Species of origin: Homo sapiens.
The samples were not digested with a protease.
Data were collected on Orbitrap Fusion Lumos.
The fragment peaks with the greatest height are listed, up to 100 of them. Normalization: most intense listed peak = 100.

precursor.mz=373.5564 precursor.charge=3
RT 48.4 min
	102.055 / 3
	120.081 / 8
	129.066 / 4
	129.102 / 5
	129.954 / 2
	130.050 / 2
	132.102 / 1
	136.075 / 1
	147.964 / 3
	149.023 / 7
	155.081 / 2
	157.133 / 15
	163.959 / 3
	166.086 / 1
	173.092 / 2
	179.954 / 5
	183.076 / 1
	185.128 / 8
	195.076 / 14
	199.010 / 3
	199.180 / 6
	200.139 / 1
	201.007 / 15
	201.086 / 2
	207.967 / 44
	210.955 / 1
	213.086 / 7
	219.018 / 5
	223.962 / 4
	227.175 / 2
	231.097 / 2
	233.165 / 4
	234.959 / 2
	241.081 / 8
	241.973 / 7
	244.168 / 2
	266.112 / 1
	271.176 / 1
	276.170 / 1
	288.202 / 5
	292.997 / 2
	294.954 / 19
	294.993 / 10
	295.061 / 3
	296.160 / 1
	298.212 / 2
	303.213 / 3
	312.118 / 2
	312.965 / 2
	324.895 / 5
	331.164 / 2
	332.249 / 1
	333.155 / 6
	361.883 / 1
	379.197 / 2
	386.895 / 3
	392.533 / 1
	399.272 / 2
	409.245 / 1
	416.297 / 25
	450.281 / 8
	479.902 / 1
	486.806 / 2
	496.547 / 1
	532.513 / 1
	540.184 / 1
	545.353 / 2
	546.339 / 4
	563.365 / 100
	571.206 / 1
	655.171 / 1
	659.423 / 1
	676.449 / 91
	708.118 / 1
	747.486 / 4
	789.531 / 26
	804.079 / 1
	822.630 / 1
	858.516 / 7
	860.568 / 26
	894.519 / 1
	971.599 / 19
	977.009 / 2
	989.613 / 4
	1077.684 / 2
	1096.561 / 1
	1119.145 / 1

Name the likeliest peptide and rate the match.
EEALLFKRL
Confidence: 99%

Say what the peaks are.
  563.365 y(4)
  676.449 y(5)
  789.531 y(6)
  860.568 y(7)
  416.297 y(3)
  971.599 y(8)-H2O
  157.133 internal-AL-CO
  120.081 imm. F
  241.081 b(2)-H2O
  185.128 internal-AL
  199.180 internal-LL-CO
  288.202 y(2)
  546.339 y(4)-NH3
  989.613 y(8)
  102.055 a(1)
  545.353 y(4)-H2O
  231.097 a(2)
  227.175 internal-LL
  173.092 internal-EA-CO
  312.118 b(3)-H2O
  298.212 internal-ALL
  201.086 internal-EA
  399.272 y(3)-NH3
  132.102 y(1)
  271.176 y(2)-NH3
  659.423 y(5)-NH3
  200.139 y(3)-NH3^2+
  276.170 internal-FK
  183.076 internal-EA-H2O